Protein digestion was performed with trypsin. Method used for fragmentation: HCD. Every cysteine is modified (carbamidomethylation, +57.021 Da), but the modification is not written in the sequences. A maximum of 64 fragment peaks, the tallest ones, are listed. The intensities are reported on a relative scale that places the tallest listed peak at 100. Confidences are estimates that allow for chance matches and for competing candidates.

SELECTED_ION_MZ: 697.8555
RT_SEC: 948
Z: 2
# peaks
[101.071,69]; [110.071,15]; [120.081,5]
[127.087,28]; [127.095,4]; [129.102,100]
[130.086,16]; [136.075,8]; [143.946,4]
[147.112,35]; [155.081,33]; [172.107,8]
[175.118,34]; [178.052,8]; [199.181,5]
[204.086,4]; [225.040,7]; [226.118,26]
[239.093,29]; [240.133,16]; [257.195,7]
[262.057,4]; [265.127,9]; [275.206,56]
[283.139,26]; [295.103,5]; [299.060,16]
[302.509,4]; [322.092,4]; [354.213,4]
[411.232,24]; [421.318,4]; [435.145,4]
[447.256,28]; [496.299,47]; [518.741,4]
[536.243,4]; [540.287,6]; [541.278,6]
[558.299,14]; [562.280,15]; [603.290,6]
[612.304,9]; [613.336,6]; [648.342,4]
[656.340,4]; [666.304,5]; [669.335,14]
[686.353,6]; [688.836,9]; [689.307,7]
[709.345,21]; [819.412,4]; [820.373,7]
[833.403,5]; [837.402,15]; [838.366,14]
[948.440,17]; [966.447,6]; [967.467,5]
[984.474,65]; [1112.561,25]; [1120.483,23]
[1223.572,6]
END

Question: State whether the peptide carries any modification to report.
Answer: Negative.

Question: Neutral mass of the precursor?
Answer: By the relation M = (m/z − 1.00728) × 2, M is 1393.696 Da.

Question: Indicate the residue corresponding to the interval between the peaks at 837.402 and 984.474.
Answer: A residue mass of 147.068, that of phenylalanine (F), matches the observed gap of 147.072.

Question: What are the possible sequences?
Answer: GPQKFQFDGDKK
Match probability: 0.99

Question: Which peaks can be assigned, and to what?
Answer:
129.10 y_1-H2O
101.07 immonium Q
984.47 y_8
275.21 y_2
147.11 y_1
155.08 b_2
447.26 y_4
127.09 a_2
283.14 b_3
226.12 int. PQ
1112.56 y_9
411.23 b_4
1120.48 b_10
709.35 y_6
948.44 b_8
130.09 y_1-NH3
837.40 y_7
562.28 y_5
558.30 b_5
669.34 y_11++
265.13 b_3-H2O
612.30 y_10-NH3++
688.84 prec-H2O++
820.37 y_7-NH3
257.20 y_2-H2O
686.35 b_6
540.29 b_5-H2O
1223.57 y_10-NH3
966.45 y_8-H2O
541.28 b_5-NH3
120.08 immonium F
354.21 int. PQK
435.15 int. FDGD

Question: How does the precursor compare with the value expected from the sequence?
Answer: Calculation gives m/z 697.8568, hence an error of -1.8 ppm.

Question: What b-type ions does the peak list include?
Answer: b2, b3, b4, b5, b6, b8 and b10.

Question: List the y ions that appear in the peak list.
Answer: y1, y2, y4, y5, y6, y7, y8, y9 and y11.